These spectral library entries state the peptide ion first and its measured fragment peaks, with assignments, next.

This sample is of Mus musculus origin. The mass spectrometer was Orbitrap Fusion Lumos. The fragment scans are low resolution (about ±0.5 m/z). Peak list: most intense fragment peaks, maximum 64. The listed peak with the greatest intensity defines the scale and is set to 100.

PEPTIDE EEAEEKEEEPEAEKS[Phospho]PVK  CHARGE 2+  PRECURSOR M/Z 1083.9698
(129.0 67)
(130.1 19)
(136.1 24)
(147.1 22) "y_1"
(152.1 20)
(155.1 13)
(167.1 14)
(169.1 24)
(195.1 18)
(197.2 17)
(201.1 38)
(213.2 18)
(226.2 16)
(227.1 18)
(231.1 26) "a_2"
(238.1 18)
(240.1 54)
(241.2 39)
(246.2 13) "y_2"
(258.1 17)
(259.2 59) "b_2"
(266.2 78)
(284.1 13)
(298.1 13)
(312.2 56) "b_3-H2O"
(330.2 57) "b_3"
(341.2 14)
(343.3 85) "y_3"
(351.2 15)
(369.2 19)
(394.4 19)
(395.2 20)
(412.3 100) "y_4-H3PO4"
(413.3 18) "y_4-H3PO4 isotope"
(427.2 40)
(430.2 17)
(441.1 14)
(516.2 19)
(540.4 16) "y_5-H3PO4"
(555.4 59)
(606.3 27)
(740.5 13) "y_7-H3PO4"
(809.3 21)
(827.4 25) "b_7-H2O"
(828.4 14)
(832.5 20)
(845.5 32) "b_7"
(870.7 13) "y_15-H3PO4^2+"
(906.3 14)
(942.6 25)
(966.7 39) "y_9-H3PO4"
(967.5 19) "y_8"
(968.5 32)
(974.4 15) "b_8"
(975.5 25)
(984.5 22)
(986.2 63)
(1026.2 16)
(1035.3 18) "p-H3PO4^2+"
(1064.6 18) "y_9"
(1103.5 15) "b_9"
(1113.5 16)
(1224.8 21) "y_11-H3PO4"
(1353.7 18) "y_12-H3PO4"
Confidence in the match: very strong